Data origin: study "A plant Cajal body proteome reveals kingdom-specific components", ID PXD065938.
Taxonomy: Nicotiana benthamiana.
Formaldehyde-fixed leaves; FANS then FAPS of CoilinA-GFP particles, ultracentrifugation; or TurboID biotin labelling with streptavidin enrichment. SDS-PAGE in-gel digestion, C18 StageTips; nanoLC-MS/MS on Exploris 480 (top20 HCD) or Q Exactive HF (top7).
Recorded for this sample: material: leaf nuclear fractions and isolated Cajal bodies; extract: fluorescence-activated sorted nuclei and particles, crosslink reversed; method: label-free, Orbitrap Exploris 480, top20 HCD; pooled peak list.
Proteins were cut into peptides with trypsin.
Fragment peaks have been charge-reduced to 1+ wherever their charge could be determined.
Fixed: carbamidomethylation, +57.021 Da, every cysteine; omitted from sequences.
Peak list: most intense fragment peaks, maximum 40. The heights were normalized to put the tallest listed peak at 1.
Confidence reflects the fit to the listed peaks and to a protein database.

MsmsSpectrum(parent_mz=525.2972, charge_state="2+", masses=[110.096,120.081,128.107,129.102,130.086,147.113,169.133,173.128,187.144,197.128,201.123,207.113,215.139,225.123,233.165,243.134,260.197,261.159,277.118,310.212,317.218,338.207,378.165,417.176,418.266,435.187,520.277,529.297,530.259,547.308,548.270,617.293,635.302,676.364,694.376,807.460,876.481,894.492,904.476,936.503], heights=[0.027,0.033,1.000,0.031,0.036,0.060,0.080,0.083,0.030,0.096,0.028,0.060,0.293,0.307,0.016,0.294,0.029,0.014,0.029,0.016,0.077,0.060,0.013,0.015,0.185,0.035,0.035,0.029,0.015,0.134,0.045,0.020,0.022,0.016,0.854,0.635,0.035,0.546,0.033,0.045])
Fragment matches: y_1 +K (147.113), y_2 +I (260.197), y_3 +G (317.218), y_4 +T (418.266), y_5 +E (547.308), y_6 +F (694.376), y_7 +I (807.460), y_8 +S (894.492), b_2 +(ac)-LS (243.134), y_1-H2O (129.102), y_1-NH3 (130.086), y_4-NH3++ (201.123), y_5-H2O (529.297), y_6-H2O (676.364), y_8-H2O (876.481), b_2-H2O (225.123), b_3-H2O (338.207), a_1 (128.107), a_2 (215.139), int(IF-CO) (233.165), int(IF) (261.159), int(FE) (277.118), int(FET) (378.165), int(FETG) (435.187), Imm-F (120.081)
Interpretation: (ac)-LSIFETGIK (confidence 80%) or another sequence or form (confidence 20%)
Neutral mass: 1048.580 Da